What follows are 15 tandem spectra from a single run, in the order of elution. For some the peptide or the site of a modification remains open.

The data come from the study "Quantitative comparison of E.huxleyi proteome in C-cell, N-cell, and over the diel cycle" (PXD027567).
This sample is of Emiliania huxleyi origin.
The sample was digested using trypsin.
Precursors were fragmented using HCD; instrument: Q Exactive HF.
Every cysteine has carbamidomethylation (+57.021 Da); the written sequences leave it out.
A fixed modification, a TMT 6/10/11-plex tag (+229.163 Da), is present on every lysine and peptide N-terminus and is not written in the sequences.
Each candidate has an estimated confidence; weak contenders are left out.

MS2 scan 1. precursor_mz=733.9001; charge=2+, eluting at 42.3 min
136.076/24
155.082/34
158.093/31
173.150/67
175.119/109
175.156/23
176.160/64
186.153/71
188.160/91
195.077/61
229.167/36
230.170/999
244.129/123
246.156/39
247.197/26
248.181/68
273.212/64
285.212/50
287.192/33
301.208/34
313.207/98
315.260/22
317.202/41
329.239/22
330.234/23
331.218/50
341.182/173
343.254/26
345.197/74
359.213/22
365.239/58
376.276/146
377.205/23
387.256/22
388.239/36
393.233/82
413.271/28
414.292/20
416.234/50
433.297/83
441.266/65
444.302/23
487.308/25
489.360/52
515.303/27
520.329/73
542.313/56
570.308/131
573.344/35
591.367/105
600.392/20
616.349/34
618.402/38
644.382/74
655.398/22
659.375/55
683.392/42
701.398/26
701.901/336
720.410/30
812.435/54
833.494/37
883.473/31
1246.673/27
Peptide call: M[Oxidation]QELEASGK
P(correct): 90%
Theoretical neutral mass: 1465.7852 Da
From protein: Uncharacterized protein (EMIHUDRAFT_461104, R1E3D4)
Measured neutral mass: 1465.786 Da
Labelled peaks: {"tag ion": 230.170, "y1": 376.276, "b1": 377.205, "y2": 433.297, "b2-CH4SO": 441.266, "y3": 520.329, "b3-CH4SO": 570.308, "y4": 591.367, "b4-CH4SO": 683.392, "p-CH4SO^2": 701.901, "y5": 720.410, "b5-CH4SO": 812.435, "y6": 833.494, "b6-CH4SO": 883.473}

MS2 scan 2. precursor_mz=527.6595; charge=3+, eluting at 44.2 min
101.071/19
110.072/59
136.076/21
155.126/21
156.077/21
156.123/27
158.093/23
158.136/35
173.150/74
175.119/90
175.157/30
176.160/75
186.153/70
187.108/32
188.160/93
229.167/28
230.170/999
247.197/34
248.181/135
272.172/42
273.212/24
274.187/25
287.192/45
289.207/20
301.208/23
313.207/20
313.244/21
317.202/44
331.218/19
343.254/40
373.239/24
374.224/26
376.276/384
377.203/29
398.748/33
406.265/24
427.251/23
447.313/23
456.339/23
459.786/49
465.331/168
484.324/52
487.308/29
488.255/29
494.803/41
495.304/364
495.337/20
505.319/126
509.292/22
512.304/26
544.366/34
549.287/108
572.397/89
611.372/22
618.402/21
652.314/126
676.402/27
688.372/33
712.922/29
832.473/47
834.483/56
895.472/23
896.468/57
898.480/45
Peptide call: SGYDKPVK
P(correct): 80%
Measured neutral mass: 1579.957 Da
Labelled peaks: {"imm Y": 136.076, "tag ion": 230.170, "a1": 289.207, "b1": 317.202, "b2": 374.224, "y1": 376.276, "y4^2": 465.331, "a3": 509.292, "y3": 572.397, "b4": 652.314}

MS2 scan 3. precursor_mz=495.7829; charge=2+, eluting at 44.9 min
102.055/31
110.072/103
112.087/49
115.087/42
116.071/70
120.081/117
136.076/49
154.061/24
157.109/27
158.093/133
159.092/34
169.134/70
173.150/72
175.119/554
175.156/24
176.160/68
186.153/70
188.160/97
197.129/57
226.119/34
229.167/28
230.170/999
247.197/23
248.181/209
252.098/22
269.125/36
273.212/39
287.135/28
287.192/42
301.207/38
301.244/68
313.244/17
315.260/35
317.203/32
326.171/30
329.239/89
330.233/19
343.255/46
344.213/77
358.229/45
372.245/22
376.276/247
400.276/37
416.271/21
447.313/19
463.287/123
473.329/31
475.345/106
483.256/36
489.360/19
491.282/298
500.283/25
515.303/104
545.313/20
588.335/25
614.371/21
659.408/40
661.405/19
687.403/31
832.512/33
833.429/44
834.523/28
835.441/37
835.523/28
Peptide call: GGFPVER
P(correct): 80%
Measured neutral mass: 989.551 Da
Labelled peaks: {"imm E": 102.055, "imm R-NH3": 112.087, "imm F": 120.081, "y1-H2O": 157.109, "y1-NH3": 158.093, "y1": 175.119, "tag ion": 230.170, "y2-NH3": 287.135, "b1": 287.192, "int. PVE": 326.171, "b2": 344.213, "a3": 463.287, "y4-NH3": 483.256, "b3": 491.282, "y4": 500.283, "b4": 588.335, "a5": 659.408, "b5": 687.403}

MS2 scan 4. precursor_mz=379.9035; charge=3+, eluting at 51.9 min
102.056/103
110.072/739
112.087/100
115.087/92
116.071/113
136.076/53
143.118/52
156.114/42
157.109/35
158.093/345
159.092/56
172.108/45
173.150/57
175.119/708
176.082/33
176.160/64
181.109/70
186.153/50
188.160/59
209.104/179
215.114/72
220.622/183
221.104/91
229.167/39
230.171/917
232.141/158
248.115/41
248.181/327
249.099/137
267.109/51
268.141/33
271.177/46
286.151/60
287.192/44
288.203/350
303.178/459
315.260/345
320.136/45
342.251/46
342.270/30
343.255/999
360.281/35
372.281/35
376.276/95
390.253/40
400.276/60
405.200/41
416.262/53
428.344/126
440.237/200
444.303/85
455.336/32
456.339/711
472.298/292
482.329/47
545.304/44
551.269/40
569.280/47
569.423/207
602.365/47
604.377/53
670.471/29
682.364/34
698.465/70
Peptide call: LILEHAGR
P(correct): 98%
Theoretical neutral mass: 1136.6869 Da
From protein: Uncharacterized protein (EMIHUDRAFT_251701, R1FI10)
Measured neutral mass: 1136.689 Da
Labelled peaks: {"imm E": 102.056, "imm H": 110.072, "imm R-NH3": 112.087, "y1-H2O": 157.109, "y1-NH3": 158.093, "y1": 175.119, "int. HA-CO": 181.109, "int. HA": 209.104, "y2-NH3": 215.114, "y4^2": 220.622, "tag ion": 230.171, "y2": 232.141, "int. EH-H2O": 249.099, "int. EH": 267.109, "y3-NH3": 286.151, "y3": 303.178, "a1": 315.260, "b1": 343.255, "a2": 428.344, "y4": 440.237, "b2": 456.339, "y5-H2O": 551.269, "y5": 569.280, "b3": 569.423, "a4": 670.471, "y6": 682.364, "b4": 698.465}

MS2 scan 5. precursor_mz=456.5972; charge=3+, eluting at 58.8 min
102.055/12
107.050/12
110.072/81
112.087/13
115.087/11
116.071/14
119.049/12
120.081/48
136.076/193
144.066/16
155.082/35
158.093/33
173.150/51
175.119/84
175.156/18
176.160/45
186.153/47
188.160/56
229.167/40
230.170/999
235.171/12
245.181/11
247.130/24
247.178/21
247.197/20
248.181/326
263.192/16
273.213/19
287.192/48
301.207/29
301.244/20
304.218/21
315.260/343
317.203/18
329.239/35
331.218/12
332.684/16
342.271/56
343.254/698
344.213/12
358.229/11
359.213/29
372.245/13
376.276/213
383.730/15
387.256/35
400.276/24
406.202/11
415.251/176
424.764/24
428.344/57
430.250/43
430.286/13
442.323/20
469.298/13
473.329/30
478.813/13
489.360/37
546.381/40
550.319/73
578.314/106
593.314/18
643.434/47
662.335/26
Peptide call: GQYM[Oxidation]PGIK
P(correct): 95%
Theoretical neutral mass: 1366.7685 Da
Measured neutral mass: 1366.770 Da
Labelled peaks: {"imm Y": 136.076, "tag ion": 230.170, "y2^2": 245.181, "b1": 287.192, "y1": 376.276, "a2": 387.256, "b2": 415.251, "y2": 489.360, "y3": 546.381, "a3": 550.319, "b3": 578.314, "y4": 643.434}

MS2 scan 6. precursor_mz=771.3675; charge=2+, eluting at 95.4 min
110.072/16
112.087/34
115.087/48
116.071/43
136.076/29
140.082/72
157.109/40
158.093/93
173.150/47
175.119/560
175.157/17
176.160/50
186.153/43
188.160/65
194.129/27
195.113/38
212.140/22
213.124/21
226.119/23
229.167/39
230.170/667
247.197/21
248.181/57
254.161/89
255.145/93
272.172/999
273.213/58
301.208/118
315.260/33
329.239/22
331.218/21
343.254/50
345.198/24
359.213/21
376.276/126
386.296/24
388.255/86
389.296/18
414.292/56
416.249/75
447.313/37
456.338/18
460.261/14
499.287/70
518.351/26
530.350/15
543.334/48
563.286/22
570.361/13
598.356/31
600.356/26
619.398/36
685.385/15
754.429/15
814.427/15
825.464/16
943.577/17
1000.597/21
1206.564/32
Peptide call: no peptide assigned
Measured neutral mass: 1540.720 Da

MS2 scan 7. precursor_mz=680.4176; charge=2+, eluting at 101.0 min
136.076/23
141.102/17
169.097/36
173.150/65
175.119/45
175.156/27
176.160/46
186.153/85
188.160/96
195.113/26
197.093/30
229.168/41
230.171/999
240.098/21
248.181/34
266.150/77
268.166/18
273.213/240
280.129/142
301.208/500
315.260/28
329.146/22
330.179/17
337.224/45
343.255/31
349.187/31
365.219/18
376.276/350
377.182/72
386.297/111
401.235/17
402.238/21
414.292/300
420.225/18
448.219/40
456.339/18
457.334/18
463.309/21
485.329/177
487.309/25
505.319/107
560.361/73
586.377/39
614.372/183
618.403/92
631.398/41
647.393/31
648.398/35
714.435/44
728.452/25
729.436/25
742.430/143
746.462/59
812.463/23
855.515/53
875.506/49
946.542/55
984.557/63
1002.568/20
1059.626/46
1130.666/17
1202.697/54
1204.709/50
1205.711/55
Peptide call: ALAEQLEK
P(correct): 98%
Theoretical neutral mass: 1358.8175 Da
From protein: Small ribosomal subunit protein uS3c (rps3, Q4G359)
Measured neutral mass: 1358.821 Da
Labelled peaks: {"tag ion": 230.171, "a1": 273.213, "b1": 301.208, "int. AEQ": 329.146, "y4-NH3^2": 365.219, "y1": 376.276, "a2": 386.297, "b2": 414.292, "a3": 457.334, "b3": 485.329, "y2-H2O": 487.309, "y2": 505.319, "a4": 586.377, "b4": 614.372, "y3": 618.403, "a5": 714.435, "y4-H2O": 728.452, "y4-NH3": 729.436, "b5": 742.430, "y4": 746.462, "b6": 855.515, "y5": 875.506, "y6": 946.542, "b7": 984.557, "y7": 1059.626}

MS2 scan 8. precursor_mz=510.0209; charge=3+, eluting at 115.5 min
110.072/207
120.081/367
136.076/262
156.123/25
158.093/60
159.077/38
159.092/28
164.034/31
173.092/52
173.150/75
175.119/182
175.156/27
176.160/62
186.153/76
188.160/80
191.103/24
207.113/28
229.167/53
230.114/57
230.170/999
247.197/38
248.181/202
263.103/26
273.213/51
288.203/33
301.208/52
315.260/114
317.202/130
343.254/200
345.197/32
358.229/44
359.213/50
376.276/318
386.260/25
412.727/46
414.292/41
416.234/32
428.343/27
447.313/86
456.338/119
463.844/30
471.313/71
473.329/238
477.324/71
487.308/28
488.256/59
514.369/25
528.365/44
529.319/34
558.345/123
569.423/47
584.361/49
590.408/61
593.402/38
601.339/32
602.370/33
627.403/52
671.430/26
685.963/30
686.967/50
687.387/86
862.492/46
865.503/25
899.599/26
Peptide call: LLLKEPK
P(correct): 90%
Theoretical neutral mass: 1527.0368 Da
Measured neutral mass: 1527.041 Da
Labelled peaks: {"tag ion": 230.170, "a1": 315.260, "b1": 343.254, "y1": 376.276, "a2": 428.343, "b2": 456.338, "b4^2": 463.844, "y4-H2O^2": 471.313, "y2": 473.329, "b5^2": 528.365, "b3": 569.423, "y3-H2O": 584.361, "y6^2": 593.402, "y3": 602.370}

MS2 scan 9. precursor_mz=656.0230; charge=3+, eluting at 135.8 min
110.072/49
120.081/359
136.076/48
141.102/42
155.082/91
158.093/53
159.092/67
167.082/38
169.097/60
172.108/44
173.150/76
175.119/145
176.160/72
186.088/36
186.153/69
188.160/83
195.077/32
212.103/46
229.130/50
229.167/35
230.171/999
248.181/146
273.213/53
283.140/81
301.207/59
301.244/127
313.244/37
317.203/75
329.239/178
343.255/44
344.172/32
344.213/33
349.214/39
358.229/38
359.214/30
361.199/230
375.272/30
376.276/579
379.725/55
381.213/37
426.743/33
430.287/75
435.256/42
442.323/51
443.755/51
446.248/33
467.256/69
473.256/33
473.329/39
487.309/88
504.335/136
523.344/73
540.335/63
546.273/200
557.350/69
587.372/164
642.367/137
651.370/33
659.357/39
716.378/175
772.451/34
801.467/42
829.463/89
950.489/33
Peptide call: SGGDLGLFGPGQM[Oxidation]QK
P(correct): 95%
Theoretical neutral mass: 1965.0395 Da
Measured neutral mass: 1965.047 Da
Labelled peaks: {"imm F": 120.081, "int. GPG": 212.103, "tag ion": 230.171, "int. PGQ": 283.140, "b1": 317.203, "y1": 376.276, "y6-CH4SO^2": 435.256, "y6^2": 467.256, "y2-NH3": 487.309, "y2": 504.335, "b4": 546.273, "y3-CH4SO": 587.372, "y3": 651.370, "b5": 659.357, "b6": 716.378, "y5-CH4SO": 772.451, "a7": 801.467, "b7": 829.463}

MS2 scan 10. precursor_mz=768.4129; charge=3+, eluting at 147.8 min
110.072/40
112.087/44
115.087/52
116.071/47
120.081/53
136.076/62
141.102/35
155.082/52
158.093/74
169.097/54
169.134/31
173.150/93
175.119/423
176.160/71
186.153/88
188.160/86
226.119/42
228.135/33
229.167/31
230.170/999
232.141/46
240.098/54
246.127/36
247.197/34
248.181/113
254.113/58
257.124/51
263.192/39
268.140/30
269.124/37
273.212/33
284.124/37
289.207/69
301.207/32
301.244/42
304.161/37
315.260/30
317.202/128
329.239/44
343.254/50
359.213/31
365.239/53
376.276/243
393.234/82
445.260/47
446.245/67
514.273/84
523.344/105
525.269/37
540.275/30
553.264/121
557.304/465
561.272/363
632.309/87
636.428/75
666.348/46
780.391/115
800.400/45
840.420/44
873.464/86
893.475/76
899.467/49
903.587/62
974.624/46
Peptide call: unidentified
Measured neutral mass: 2302.217 Da

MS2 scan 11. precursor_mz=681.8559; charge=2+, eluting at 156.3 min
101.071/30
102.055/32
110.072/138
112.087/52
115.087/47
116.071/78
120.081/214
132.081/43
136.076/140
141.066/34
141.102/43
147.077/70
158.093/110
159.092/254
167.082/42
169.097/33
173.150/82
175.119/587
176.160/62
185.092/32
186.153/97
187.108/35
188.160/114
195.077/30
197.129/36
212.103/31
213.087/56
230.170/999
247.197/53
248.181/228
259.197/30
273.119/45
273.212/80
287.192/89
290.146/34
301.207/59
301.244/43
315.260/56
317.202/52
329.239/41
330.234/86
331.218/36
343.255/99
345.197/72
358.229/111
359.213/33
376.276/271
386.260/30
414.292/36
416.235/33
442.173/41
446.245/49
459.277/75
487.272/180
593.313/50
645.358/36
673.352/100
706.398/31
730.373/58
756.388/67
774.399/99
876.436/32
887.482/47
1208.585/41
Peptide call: GAEWTLWDR
P(correct): 98%
Theoretical neutral mass: 1361.6931 Da
Measured neutral mass: 1361.697 Da
Labelled peaks: {"imm E": 102.055, "imm R-NH3": 112.087, "y1-NH3": 158.093, "imm W": 159.092, "y1": 175.119, "tag ion": 230.170, "a1": 259.197, "y2-NH3": 273.119, "b1": 287.192, "y2": 290.146, "a2": 330.234, "b2": 358.229, "a3": 459.277, "b3": 487.272, "a4": 645.358, "b4": 673.352, "b5-H2O": 756.388, "b5": 774.399, "y6": 876.436, "b6": 887.482}

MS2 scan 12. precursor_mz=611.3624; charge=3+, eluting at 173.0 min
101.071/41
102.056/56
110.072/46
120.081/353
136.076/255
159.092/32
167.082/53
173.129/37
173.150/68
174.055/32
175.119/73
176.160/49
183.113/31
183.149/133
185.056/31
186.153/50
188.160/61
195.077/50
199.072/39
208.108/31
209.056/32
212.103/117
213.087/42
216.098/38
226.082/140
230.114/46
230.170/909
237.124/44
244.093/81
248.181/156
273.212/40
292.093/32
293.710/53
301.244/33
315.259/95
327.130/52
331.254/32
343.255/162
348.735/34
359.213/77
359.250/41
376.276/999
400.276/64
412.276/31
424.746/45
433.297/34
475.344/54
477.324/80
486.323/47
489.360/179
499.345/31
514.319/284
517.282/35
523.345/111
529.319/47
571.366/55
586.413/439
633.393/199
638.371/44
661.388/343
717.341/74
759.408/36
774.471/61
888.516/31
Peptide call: LGNFINETQPIK
P(correct): 99%
Theoretical neutral mass: 1831.0609 Da
From protein: Uncharacterized protein (EMIHUDRAFT_212513, R1DRT9)
Measured neutral mass: 1831.065 Da
Labelled peaks: {"imm Q": 101.071, "imm E": 102.056, "imm F": 120.081, "int. TQ-H2O": 212.103, "int. NE-CO": 216.098, "int. NE-H2O": 226.082, "int. TQ": 230.114, "tag ion": 230.170, "int. NE": 244.093, "y3^2": 293.710, "a1": 315.259, "b1": 343.255, "y1-NH3": 359.250, "y1": 376.276, "b2": 400.276, "a3": 486.323, "y2": 489.360, "b3": 514.319, "y3": 586.413, "a4": 633.393, "b4": 661.388, "b5": 774.471, "b6": 888.516}

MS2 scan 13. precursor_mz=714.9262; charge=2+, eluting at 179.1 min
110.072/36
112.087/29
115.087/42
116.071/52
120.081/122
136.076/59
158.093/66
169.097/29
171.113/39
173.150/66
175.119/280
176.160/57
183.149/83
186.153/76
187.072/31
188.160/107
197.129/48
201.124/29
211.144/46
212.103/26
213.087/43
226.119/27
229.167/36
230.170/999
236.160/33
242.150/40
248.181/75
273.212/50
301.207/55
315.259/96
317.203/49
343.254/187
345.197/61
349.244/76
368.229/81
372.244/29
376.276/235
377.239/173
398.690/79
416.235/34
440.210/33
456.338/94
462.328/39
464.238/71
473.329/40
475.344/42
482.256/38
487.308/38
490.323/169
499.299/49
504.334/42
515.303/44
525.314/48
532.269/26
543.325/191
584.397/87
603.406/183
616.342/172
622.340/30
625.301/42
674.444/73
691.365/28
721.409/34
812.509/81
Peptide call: FLLAPDGTPLR
P(correct): 80%
Measured neutral mass: 1427.838 Da
Labelled peaks: {"imm R-NH3": 112.087, "imm F": 120.081, "y1-NH3": 158.093, "y1": 175.119, "tag ion": 230.170, "a1": 349.244, "y3-NH3": 368.229, "b1": 377.239, "a2": 462.328, "b2": 490.323, "y5-H2O": 525.314, "y5": 543.325, "b3": 603.406, "b4": 674.444}

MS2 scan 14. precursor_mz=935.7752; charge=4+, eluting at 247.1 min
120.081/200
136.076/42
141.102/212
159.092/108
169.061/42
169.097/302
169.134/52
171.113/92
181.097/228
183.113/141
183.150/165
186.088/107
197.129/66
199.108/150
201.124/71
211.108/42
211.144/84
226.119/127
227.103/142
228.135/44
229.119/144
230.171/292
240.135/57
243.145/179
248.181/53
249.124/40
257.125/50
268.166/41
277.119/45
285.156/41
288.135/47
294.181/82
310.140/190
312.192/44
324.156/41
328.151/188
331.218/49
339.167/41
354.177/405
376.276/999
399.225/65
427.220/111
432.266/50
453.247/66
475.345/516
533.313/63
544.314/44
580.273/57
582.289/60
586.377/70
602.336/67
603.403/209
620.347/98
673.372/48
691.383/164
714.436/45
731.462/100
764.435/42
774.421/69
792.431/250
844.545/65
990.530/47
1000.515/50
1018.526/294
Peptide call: TTTSATPEPAGQVEFIPTEVPITWLLQQVK
P(correct): 90%
Theoretical neutral mass: 3739.0490 Da
Measured neutral mass: 3739.072 Da
Labelled peaks: {"imm F": 120.081, "int. PA-CO": 141.102, "imm W": 159.092, "int. PA": 169.097, "int. VP-CO": 169.134, "int. TP-CO": 171.113, "int. TP-H2O": 181.097, "int. IP-CO": 183.150, "int. GQ": 186.088, "int. VP": 197.129, "int. TP": 199.108, "int. VE-CO": 201.124, "int. VE-H2O": 211.108, "int. IP": 211.144, "int. PAG": 226.119, "int. PE": 227.103, "int. QV": 228.135, "int. VE": 229.119, "tag ion": 230.171, "int. EF-CO": 249.124, "int. QQ": 257.125, "int. EF": 277.119, "int. GQV": 285.156, "int. TW": 288.135, "int. IPT-H2O": 294.181, "int. TPE-H2O": 310.140, "int. IPT": 312.192, "int. PEP": 324.156, "int. TPE": 328.151, "b1": 331.218, "int. PAGQ": 354.177, "y1": 376.276, "int. PTEV": 427.220, "b2": 432.266, "int. PAGQV": 453.247, "y2": 475.345, "b3": 533.313, "int. PEPAGQ": 580.273, "int. PAGQVE": 582.289, "y3-NH3": 586.377, "b4-H2O": 602.336, "y3": 603.403, "b4": 620.347, "b5-H2O": 673.372, "b5": 691.383, "y4-NH3": 714.436, "y4": 731.462, "a6": 764.435, "b6-H2O": 774.421, "b6": 792.431, "y5": 844.545, "a8": 990.530, "b8-H2O": 1000.515, "b8": 1018.526}

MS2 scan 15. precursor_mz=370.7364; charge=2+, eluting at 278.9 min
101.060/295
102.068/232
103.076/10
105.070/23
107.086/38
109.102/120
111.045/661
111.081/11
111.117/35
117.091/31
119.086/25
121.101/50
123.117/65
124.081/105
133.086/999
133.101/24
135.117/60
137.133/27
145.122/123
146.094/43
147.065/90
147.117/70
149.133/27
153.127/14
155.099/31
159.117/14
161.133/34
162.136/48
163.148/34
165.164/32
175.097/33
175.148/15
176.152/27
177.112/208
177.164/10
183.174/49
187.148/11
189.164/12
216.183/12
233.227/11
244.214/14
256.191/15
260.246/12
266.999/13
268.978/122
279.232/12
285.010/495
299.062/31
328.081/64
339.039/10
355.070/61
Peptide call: none found
Measured neutral mass: 739.458 Da